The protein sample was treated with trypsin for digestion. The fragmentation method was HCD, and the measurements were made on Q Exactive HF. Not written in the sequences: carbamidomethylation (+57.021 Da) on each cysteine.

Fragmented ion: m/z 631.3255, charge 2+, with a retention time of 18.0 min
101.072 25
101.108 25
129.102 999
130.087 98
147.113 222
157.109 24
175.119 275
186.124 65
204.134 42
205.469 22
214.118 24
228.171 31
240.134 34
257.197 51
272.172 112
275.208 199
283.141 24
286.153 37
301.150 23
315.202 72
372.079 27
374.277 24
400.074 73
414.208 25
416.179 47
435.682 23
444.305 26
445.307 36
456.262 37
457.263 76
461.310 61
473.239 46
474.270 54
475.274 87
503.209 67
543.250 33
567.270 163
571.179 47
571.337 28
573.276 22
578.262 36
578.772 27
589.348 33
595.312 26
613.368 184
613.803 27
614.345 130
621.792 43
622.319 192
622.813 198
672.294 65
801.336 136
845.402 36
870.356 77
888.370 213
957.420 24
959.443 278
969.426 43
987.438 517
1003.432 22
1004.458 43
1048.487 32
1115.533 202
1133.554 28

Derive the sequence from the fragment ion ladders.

Precursor neutral mass is 1260.636 Da (m/z 631.3255, charge state 2+).

The y series is read from the C-terminus and starts from water plus a proton (19.018):
y1 147.113: +128.095 = K
y2 275.208: +128.095 = K
y3 374.277: +99.069 = V
y4 461.310: +87.033 = S
Difference between MH+ and the last y ion: 800.33 = residues not identified by this step

b series from the N-terminal end, starting value H+ (1.007):
b? 414.208: +413.201 = residues not identified by this step
b? 543.250: +129.042 = E
b? 672.294: +129.044 = E
b? 801.336: +129.042 = E
b? 888.370: +87.034 = S
b? 987.438: +99.068 = V
b? 1115.533: +128.095 = K
The last b ion falls 128.10 short of MH+ minus water, which corresponds to K

The steps fix [gap 413.201]EEESVKK, where a mass stands for residues that they leave open.

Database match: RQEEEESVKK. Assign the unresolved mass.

413.201: RQE, 413.202 by calculation
The peptide's calculated mass is 1260.631 Da.

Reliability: 99%
Fragment annotation: 101.07 [Imm-Q], 101.11 [Imm-K], 129.10 [y1-18], 130.09 [y1-17], 147.11 [y1], 257.20 [y2-18], 275.21 [y2], 315.20 [SVK internal], 374.28 [y3], 414.21 [b3], 435.68 [b7-18^2], 461.31 [y4], 543.25 [b4], 622.32 [p-18^2], 622.81 [p-17^2], 672.29 [b5], 801.34 [b6], 870.36 [b7-18], 888.37 [b7], 959.44 [a8], 969.43 [b8-18], 987.44 [b8], 1115.53 [b9]